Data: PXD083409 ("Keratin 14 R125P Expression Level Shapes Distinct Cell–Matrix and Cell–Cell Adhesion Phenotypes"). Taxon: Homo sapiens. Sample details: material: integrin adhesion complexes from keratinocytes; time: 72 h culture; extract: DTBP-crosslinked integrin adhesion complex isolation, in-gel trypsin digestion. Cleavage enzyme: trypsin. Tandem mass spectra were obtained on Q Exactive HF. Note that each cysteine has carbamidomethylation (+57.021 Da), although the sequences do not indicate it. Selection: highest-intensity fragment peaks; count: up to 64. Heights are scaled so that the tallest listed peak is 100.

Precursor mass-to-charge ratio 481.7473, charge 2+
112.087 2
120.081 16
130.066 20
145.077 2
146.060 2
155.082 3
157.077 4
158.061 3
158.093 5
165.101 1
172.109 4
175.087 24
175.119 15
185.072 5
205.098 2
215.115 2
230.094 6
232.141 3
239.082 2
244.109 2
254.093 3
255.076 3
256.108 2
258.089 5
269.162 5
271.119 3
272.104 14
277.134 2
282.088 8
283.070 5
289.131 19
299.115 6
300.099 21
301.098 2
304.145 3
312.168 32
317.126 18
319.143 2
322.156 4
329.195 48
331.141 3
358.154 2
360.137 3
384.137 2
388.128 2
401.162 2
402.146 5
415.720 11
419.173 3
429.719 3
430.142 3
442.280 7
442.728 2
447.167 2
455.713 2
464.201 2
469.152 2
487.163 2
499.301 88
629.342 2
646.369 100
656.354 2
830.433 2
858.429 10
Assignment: NAMRISDR - 40%
Neutral mass: 961.480 Da
Annotation: 646.369 is y5, 300.099 is b3-17, 289.131 is a3, 317.126 is b3, 175.119 is y1, 415.720 is y7-18^2+, 299.115 is b3-18, 158.093 is a2, 629.342 is y5-17, 112.087 is Imm-R-17, 830.433 is y7-18